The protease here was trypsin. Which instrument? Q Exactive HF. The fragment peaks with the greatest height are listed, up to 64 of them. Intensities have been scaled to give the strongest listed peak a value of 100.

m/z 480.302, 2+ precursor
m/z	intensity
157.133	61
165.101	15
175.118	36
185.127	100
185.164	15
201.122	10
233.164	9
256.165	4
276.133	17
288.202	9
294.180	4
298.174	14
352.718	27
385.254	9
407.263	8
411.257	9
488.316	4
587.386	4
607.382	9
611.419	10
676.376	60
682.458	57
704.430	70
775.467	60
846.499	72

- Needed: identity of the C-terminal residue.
  Lysine, written K.

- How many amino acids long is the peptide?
  9 residues in total.

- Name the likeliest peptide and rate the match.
  IAAPSLLFK 0.99

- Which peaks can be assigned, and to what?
  157.13 [a2], 185.13 [b2], 201.12 [int(SL)], 256.17 [b3], 294.18 [y2], 298.17 [int(PSL)], 352.72 [y6++], 407.26 [y3], 411.26 [int(PSLL)], 607.38 [y5], 704.43 [y6], 775.47 [y7], 846.50 [y8]

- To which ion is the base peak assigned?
  You are looking at b2 at m/z 185.127, which corresponds to the first 2 residues (IA), charge 1+.